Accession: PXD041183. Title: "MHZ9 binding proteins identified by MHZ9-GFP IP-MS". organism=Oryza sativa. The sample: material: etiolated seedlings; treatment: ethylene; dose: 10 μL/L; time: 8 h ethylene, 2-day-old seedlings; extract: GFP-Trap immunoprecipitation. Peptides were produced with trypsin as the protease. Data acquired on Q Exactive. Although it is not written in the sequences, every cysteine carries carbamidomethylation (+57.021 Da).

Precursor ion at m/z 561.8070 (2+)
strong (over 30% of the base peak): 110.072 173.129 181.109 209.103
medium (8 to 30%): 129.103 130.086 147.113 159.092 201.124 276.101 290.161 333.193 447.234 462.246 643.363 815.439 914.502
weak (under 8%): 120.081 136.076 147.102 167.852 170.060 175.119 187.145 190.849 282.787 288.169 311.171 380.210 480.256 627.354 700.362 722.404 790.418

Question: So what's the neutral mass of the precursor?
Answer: Using (m/z − 1.00728) × 2, the mass is 1121.599 Da.

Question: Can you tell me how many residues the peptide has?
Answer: 10 residues.

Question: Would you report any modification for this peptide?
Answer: No, there is none to report.

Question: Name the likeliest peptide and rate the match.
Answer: HAVATPVNWK (99%)

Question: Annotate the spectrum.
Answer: 110.072 (imm H), 129.103 (y1-H2O), 130.086 (y1-NH3), 147.113 (y1), 159.092 (imm W), 181.109 (a2), 209.103 (b2), 290.161 (b3-H2O), 311.171 (PVN internal), 333.193 (y2), 447.234 (y3), 462.246 (b5-H2O), 480.256 (b5), 790.418 (b8), 815.439 (y7), 914.502 (y8)

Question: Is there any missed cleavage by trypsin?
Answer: Zero missed sites.

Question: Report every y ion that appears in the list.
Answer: y1, y2, y3, y7 and y8.

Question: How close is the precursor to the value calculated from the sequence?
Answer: The mass error is +1.1 ppm, as the calculated m/z is 561.8064.

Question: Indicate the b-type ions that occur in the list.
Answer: b2, b5 and b8.